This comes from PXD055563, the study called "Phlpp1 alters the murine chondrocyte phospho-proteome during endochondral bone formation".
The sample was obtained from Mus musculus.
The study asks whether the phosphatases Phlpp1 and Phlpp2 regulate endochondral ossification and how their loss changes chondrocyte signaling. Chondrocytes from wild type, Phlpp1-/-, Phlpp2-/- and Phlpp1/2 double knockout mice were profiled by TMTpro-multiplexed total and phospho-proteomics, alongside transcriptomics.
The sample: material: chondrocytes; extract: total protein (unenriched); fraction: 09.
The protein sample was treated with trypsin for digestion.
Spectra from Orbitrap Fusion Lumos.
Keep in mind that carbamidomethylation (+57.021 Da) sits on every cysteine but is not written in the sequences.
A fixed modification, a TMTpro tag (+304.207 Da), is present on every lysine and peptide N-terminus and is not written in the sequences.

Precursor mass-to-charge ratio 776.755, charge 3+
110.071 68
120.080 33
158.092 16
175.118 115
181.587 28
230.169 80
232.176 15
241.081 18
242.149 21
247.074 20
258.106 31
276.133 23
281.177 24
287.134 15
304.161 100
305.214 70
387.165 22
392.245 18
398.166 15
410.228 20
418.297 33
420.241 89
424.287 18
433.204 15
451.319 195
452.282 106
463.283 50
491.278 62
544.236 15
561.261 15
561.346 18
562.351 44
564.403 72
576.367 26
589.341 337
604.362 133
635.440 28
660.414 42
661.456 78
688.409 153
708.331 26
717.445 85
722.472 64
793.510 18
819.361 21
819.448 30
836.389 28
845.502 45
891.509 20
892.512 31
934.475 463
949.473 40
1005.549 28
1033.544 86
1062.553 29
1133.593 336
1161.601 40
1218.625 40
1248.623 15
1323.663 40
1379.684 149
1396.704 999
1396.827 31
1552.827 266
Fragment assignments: y1 = 451.319, y2 = 564.403, y3 = 635.440, y4 = 722.472, y5 = 793.510, b1 = 452.282, b2 = 589.341, b3 = 688.409, b4 = 819.448, b4^2 = 410.228, b5 = 934.475, b6 = 1033.544, b7 = 1161.601, b8 = 1218.625, a1 = 424.287, a2 = 561.346, a3 = 660.414, a6 = 1005.549, H immonium = 110.071, F immonium = 120.080, intact tag = 305.214
Assignment: FHVMDVQGSTEASAIK (confident, 99%)
Calculated monoisotopic mass: 2327.2441 Da
Explained intensity: 37%
From protein: Protein disulfide-isomerase A4 (Pdia4, P08003)
Protein positions: 364-379
Protein's organism: Mus musculus
Residues the ladder does not order: S9-E11
Looks chimeric with: DALIQFQEER/2 at m/z 776.92, with y1 = 175.118, y2 = 304.161, y3 = 433.204, b2 = 491.278, y4 = 561.261, b3 = 604.362, y5 = 708.331, b4 = 717.445, y6 = 836.389, b5 = 845.502, y7 = 949.473, y8 = 1062.553, y9 = 1133.593